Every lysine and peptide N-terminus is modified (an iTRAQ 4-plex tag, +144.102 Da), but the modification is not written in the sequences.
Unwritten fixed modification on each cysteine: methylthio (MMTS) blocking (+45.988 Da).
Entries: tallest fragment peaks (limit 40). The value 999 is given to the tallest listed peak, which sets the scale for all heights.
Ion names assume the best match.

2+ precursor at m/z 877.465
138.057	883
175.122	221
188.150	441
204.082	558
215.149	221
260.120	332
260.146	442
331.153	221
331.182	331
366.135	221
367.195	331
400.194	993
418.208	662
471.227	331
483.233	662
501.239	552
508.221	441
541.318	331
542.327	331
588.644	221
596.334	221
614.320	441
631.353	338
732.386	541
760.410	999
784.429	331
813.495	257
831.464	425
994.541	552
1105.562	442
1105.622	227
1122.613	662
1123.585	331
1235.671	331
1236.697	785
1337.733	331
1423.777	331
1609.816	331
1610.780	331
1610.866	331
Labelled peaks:
| m/z | ion |
|---|---|
| 175.122 | y1 +R |
| 631.353 | y5 |
| 732.386 | y6 +T |
| 831.464 | y7 +V |
| 994.541 | y8 +Y |
| 1122.613 | y9 +Q |
| 1235.671 | y10 +L |
| 1423.777 | y12 +ST |
| 331.182 | b2 +DA |
| 418.208 | b3 +S |
| 760.410 | b6 +TLQ |
| 1123.585 | b9 +YVT |
| 1337.733 | b11 +TI |
| 400.194 | b3-H2O |
| 501.239 | b4-H2O |
| 614.320 | b5-H2O |
| 1105.562 | b9-H2O |
Candidate sequences:
* DASTLQYVTTINQR, 0.99
Molecular formula: C72[13C]3H124N21[15N]O26 | Monoisotopic mass: 1752.9128 Da | Cleavages seen: 10 of 13 | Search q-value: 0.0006 | Species: Corchorus olitorius | Measured neutral mass: 1752.915 Da | Order not shown by the fragments: D1-A2, T10-I11, N12-Q13

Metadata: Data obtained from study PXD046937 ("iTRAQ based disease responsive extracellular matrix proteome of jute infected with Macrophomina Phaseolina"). Sample species: Corchorus olitorius. The study asks how the extracellular matrix (cell wall) proteome of jute seedlings changes over time after infection with the stem rot fungus Macrophomina phaseolina. An uninfected control and samples taken at 24, 48 and 96 hours post infection were labelled with iTRAQ 4-plex, pooled, split by SCX into eight fractions and analysed by LC-MS/MS, with four biological replicates described. Sample conditions: run type: fraction series; material: seedling extracellular matrix; extract: CaCl2-extracted cell wall proteins; itraq mix: uninfected control (114), Macrophomina phaseolina infected 24 h (115), 48 h (116), 96 h (117); fraction: SCX fraction 1. The protease here was trypsin. MS used: TripleTOF 6600.